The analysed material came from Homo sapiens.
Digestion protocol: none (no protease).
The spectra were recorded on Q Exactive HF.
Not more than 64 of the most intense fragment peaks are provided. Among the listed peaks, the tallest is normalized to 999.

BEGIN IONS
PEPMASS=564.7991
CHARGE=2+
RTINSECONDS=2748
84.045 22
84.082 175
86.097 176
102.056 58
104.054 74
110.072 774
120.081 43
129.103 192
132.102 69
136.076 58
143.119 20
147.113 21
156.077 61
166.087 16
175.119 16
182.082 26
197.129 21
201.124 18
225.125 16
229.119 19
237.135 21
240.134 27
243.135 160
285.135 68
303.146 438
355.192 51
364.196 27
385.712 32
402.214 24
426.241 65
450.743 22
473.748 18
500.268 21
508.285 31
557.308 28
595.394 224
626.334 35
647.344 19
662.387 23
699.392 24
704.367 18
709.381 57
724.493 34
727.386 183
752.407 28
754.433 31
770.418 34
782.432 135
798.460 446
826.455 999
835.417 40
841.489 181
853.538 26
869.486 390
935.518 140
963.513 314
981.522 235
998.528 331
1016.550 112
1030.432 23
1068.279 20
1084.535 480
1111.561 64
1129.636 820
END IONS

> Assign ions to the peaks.
84.05 Q-NH3 immonium, 110.07 H immonium, 120.08 F immonium, 166.09 y1, 285.14 y2-H2O, 303.15 y2, 355.19 b6-H2O(2+), 364.20 b6(2+), 402.21 y3, 473.75 b8-NH3(2+), 626.33 b5, 699.39 a6, 709.38 b6-H2O, 727.39 b6, 798.46 a7, 826.46 b7, 935.52 a8, 963.51 b8

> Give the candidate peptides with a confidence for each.
NQRVQTVHF
Chance of being right: 99%
Close rivals: none

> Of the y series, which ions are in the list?
y1, y2 and y3.

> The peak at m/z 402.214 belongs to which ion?
For m/z 402.214, the assignment is y3: the last 3 residues (VHF), charge 1+.

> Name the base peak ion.
That's b7 at m/z 826.455, in other words the first 7 residues (NQRVQTV), charge 1+.